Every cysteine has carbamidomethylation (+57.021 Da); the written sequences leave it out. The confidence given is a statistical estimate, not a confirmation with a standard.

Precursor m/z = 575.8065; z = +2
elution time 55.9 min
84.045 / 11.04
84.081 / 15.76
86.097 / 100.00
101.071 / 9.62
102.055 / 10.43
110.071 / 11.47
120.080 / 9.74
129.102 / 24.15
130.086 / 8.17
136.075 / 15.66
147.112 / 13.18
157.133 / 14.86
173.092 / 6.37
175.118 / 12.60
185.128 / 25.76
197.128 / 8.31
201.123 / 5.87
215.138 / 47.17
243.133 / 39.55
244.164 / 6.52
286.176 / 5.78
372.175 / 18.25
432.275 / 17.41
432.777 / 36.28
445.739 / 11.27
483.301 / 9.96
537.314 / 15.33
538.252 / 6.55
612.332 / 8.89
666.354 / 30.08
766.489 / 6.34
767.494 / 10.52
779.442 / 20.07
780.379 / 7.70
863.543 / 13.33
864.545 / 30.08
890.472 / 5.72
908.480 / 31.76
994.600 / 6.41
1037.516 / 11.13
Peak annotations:
- y1 +K, 147.11
- y4 +SFR, 537.31
- y5 +E, 666.35
- y6 +I, 779.44
- y7 +E, 908.48
- y8 +E, 1037.52
- b2 +LE, 243.13
- b3 +E, 372.18
- y1-H2O, 129.10
- y1-NH3, 130.09
- y7-H2O, 890.47
- y7-H2O++, 445.74
- a2, 215.14
- imm. E-H2O, 84.05
- imm. K-NH3, 84.08
- imm. L/I, 86.10
- imm. E, 102.06
- imm. F, 120.08
First choice: LEEIESFRK, 99%
PTMs: none
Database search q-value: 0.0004
Taxon: Mus musculus
Precursor neutral mass: 1149.598 Da
Residues whose order the peaks leave open: S6-R8

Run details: The sample is from Mus musculus. Experimental condition: genotype: wild type. The peptides result from digestion with trypsin. Mass spectrometer: Q Exactive Plus. Fragmentation method: HCD.